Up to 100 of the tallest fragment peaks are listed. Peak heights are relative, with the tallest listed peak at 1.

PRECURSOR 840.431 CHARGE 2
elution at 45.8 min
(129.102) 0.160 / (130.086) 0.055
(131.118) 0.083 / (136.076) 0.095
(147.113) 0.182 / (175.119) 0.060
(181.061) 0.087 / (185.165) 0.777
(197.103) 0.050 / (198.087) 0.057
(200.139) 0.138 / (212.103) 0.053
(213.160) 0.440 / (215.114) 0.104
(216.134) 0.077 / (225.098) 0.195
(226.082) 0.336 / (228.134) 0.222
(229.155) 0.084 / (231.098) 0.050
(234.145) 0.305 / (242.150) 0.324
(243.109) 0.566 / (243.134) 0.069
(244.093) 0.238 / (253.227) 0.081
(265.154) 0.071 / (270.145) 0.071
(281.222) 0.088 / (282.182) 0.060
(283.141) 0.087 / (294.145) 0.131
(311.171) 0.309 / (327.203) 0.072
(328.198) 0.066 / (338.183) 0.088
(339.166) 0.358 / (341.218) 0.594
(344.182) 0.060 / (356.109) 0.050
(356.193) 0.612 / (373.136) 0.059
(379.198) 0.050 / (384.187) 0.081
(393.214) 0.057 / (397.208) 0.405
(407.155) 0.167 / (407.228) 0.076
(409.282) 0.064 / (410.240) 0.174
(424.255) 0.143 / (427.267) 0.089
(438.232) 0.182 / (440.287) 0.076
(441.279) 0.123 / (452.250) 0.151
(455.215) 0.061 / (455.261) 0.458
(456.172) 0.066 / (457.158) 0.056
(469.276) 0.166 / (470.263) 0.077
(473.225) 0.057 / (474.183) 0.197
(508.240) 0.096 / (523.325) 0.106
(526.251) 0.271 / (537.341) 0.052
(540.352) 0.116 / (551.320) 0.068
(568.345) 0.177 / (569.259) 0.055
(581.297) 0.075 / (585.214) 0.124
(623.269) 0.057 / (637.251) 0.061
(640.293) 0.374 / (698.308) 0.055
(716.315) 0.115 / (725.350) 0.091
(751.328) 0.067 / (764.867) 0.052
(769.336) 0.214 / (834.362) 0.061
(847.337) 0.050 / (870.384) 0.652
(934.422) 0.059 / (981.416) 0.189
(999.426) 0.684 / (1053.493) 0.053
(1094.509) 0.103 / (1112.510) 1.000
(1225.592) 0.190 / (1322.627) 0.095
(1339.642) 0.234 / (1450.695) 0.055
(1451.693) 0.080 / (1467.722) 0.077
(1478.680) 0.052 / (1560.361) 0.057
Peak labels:
ion	m/z
y(1)	147.113
y(2)	234.145
y(3)	397.208
y(4)	526.251
y(5)	640.293
y(6)	769.336
y(7)	870.384
y(8)	999.426
y(9)	1112.510
y(10)	1225.592
y(11)	1339.642
b(2)	213.160
b(3)	341.218
b(4)	455.261
b(5)	568.345
y(1)-H2O	129.102
y(1)-NH3	130.086
y(2)-H2O	216.134
y(3)-H2O	379.198
y(4)-H2O	508.240
y(5)-NH3	623.269
y(6)-H2O	751.328
y(8)-H2O	981.416
y(9)-H2O	1094.509
y(12)-H2O++	725.350
b(4)-NH3	438.232
b(5)-NH3	551.320
a(2)	185.165
a(4)	427.267
a(5)	540.352
internal NI-CO	200.139
internal QN-CO	215.114
internal EN-H2O	226.082
internal NI	228.134
internal ET	231.098
internal LQ	242.150
internal QN	243.109
internal LE	243.134
internal EN	244.093
internal LET	344.182
internal LQN	356.193
internal ENE	373.136
internal NEY	407.155
internal LQNI	469.276
internal NILE	470.263
internal LETE	473.225
internal ETEN	474.183
imm. Y	136.076
Putative peptide: VLQNILETENEYSK
Confidence: 99%
Lower-ranked matches: -
PTMs: none
Chemical formula: C73H118N18O27
Calculated mass: 1678.8414 Da
Matched intensity: 72%
Backbone bonds with an ion: 12 of 13
Protein: Rho guanine nucleotide exchange factor 7 (ARHGEF7, Q14155)
Location: 275-288
Organism: Homo sapiens
Residues whose order the peaks leave open: V1-L2

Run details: This one is from Homo sapiens. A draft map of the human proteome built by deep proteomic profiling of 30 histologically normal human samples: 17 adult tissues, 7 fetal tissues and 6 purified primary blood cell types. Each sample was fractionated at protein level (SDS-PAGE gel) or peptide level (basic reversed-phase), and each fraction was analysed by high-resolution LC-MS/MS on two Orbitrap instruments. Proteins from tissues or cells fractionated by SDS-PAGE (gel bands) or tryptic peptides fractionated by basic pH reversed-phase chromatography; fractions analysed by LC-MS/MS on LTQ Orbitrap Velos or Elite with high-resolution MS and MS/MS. Fragmentation by HCD.